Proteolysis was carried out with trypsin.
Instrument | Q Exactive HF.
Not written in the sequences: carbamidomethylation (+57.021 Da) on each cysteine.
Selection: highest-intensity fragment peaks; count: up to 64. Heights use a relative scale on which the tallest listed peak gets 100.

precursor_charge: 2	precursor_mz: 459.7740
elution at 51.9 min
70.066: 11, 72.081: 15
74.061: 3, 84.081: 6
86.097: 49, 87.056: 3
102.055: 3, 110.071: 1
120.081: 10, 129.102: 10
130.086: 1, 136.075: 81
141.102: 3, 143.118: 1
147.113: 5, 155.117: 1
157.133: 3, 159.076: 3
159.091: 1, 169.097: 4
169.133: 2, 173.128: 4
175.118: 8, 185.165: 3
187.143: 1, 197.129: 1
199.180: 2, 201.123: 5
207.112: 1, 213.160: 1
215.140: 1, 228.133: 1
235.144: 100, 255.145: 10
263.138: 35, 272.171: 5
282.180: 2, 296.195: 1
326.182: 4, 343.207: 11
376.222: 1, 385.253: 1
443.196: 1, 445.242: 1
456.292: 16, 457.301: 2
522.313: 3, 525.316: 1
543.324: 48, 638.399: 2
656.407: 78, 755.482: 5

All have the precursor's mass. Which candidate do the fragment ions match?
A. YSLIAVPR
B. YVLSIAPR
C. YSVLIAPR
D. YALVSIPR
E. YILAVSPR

B

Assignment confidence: near certain, 99%
Ion assignments: 235.144 (a2), 136.075 (Y immonium), 656.407 (y6), 86.097 (L/I immonium), 543.324 (y5), 263.138 (b2), 456.292 (y4), 72.081 (V immonium), 343.207 (y3), 70.066 (P immonium), 255.145 (y2-NH3), 175.118 (y1), 201.123 (int(LS)), 272.171 (y2), 755.482 (y7), 169.097 (int(AP)), 173.128 (int(LS-CO)), 326.182 (y3-NH3), 185.165 (int(VL-CO)), 141.102 (int(AP-CO)), 282.180 (int(IAP)), 638.399 (y6-H2O), 376.222 (b3), 213.160 (int(VL)), 445.242 (b4-H2O), 525.316 (y5-H2O)